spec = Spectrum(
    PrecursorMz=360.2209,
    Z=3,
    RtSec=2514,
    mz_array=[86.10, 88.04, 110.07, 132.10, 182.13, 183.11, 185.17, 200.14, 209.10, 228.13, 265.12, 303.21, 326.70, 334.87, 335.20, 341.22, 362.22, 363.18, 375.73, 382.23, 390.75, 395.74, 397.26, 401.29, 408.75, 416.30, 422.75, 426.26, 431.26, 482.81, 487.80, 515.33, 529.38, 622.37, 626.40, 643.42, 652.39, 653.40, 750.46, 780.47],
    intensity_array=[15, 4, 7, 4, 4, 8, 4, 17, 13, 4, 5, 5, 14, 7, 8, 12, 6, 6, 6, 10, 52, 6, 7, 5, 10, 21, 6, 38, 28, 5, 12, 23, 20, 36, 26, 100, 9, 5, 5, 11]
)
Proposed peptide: NLAHNILRK, secure
Monoisotopic mass: 1077.6407 Da
Explained intensity: 61%
Bonds covered: 7 of 8
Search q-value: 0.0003
From protein: Prolargin (Prelp, Q9JK53)
Organism: Mus musculus
Neutral mass: 1077.641 Da
Interpreted peaks: 303.21 [y2], 416.30 [y3], 529.38 [y4], 643.42 [y5], 780.47 [y6], 390.75 [y6++], 426.26 [y7++], 482.81 [y8++], 228.13 [b2], 626.40 [y5-NH3], 382.23 [y6-NH3++], 200.14 [a2], 209.10 [internal-AH], 341.22 [internal-NIL], 86.10 [imm(L/I)], 110.07 [imm(H)]

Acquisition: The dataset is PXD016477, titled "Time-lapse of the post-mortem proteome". Sample: Mus musculus. Sample conditions: strain: CBB6F1; material: mandible (dentary); genotype: wild type; treatment: post-mortem at 21 °C; time: 24 h post-mortem. Digestion: trypsin. Run on Q Exactive.